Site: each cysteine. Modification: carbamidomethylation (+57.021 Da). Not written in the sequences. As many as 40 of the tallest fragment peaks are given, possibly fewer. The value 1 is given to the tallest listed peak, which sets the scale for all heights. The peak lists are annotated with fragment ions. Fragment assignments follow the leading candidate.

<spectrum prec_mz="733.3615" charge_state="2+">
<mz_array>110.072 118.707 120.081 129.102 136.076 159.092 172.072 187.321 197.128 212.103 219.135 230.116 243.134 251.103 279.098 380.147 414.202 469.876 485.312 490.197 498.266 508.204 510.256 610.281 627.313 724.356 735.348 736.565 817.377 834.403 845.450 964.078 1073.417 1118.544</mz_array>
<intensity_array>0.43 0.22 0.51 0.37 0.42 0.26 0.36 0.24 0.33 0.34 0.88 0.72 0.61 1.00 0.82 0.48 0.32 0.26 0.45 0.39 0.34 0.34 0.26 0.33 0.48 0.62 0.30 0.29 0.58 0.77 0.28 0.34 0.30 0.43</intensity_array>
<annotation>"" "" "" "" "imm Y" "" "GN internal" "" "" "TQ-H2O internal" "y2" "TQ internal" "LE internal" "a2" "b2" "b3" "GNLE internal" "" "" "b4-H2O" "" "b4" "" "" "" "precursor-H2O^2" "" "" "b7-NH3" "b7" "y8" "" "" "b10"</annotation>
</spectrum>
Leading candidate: DYTQINVGNLELS
Est. probability: 99%
Molecular formula: C63H100N16O24
Calculated mass: 1464.7096 Da
Mass error: -0.8 ppm
Intensity explained: 62%
Bond coverage: 7 of 12
Specificity: one end was not made by the enzyme
Order taken from the database: D1-Y2, N6-V7, G8-L10, L12-S13

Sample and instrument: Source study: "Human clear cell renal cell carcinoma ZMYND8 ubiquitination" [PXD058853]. Species of origin: Homo sapiens. Recorded for this sample: strain: HEK293T; material: cell lysate immunoprecipitate; genotype: overexpression of tagged ZMYND8, ubiquitin and SPOP. Enzymatic digestion was performed using trypsin. Note that the instrument was LTQ Orbitrap Elite. The software merged each recognised isotope cluster into one peak at charge 1.